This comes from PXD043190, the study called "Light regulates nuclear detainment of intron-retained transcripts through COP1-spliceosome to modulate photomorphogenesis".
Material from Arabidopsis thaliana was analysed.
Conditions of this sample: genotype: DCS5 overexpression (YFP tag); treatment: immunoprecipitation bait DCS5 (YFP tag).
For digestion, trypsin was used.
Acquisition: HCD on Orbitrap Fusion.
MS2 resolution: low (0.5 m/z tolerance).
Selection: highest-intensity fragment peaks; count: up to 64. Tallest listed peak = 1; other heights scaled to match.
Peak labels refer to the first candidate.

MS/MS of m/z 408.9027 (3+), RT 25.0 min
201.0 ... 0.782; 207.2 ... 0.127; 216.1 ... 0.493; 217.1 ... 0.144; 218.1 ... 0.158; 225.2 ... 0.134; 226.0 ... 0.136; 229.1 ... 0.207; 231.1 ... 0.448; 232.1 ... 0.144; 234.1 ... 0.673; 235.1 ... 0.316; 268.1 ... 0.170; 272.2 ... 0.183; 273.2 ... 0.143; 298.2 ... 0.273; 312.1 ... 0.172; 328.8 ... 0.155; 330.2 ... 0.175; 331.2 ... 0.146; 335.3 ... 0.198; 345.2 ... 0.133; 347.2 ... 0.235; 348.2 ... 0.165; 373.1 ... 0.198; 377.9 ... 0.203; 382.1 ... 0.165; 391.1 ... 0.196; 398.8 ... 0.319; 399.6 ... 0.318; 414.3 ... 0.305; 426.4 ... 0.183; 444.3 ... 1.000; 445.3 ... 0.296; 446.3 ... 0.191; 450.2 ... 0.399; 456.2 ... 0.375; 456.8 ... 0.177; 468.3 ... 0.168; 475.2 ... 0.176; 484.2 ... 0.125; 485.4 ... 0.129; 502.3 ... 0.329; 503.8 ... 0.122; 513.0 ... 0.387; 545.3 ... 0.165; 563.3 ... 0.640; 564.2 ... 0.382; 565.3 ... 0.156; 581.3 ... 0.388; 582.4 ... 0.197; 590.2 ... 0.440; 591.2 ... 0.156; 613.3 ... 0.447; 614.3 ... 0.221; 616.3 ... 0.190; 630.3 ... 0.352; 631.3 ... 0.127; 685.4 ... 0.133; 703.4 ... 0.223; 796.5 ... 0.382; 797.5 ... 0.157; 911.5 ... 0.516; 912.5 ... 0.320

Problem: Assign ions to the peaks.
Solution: 234.1 y2 | 347.2 y3 | 444.3 y4 | 581.3 y5 | 796.5 y7 | 398.8 y7^2 | 911.5 y8 | 456.2 y8^2 | 513.0 y9^2 | 201.0 b2 | 391.1 b7^2 | 330.2 y3-NH3 | 445.3 y4 isotope | 582.4 y5 isotope | 797.5 y7 isotope | 912.5 y8 isotope

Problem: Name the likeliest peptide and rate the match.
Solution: TVIDSKHPLSK
Estimated confidence: secure
Competing matches: none in contention

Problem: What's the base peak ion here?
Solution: At m/z 444.3: y4, corresponding to the last 4 residues (PLSK), charge 1+.

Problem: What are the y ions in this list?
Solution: y2, y3, y4, y5, y7, y8 and y9.

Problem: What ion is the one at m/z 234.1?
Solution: At m/z 234.1: y2, corresponding to the last 2 residues (SK), charge 1+.